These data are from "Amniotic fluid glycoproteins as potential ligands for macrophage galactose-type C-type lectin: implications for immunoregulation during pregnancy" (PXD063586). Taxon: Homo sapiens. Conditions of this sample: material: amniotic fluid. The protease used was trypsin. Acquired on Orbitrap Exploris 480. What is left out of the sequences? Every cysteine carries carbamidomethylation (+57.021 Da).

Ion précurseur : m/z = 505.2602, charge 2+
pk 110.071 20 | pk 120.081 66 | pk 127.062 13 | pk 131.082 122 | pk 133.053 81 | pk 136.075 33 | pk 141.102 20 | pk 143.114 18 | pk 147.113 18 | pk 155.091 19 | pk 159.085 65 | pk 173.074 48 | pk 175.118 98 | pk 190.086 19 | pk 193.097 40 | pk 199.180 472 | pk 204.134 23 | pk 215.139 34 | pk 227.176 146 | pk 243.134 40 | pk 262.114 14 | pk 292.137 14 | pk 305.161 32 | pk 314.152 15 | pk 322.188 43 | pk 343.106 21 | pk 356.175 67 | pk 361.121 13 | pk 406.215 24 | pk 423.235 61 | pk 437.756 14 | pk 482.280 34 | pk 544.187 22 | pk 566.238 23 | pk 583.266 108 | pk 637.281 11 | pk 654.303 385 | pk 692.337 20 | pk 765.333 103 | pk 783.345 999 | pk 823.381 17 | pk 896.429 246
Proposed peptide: LLEACTFR
Confidence in the match: 99%
Mods: only the fixed ones; Theoretical neutral mass: 1008.5063 Da; Backbone bonds with an ion: 7 of 7; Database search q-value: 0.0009; Source protein: Serotransferrin (TF, P02787); Residues: 689-696; Observed mass: 1008.506 Da; Order not fixed by the main ion series: none
Labelled peaks: {"120.081": "imm(F)", "175.118": "y1", "199.180": "a2", "215.139": "int. LE-CO", "227.176": "b2", "243.134": "int. LE", "292.137": "y4++", "305.161": "y2-NH3", "322.188": "y2", "343.106": "int. EAC-H2O", "361.121": "int. EAC", "423.235": "y3", "566.238": "y4-NH3", "583.266": "y4", "637.281": "y5-NH3", "654.303": "y5", "765.333": "y6-H2O", "783.345": "y6", "896.429": "y7"}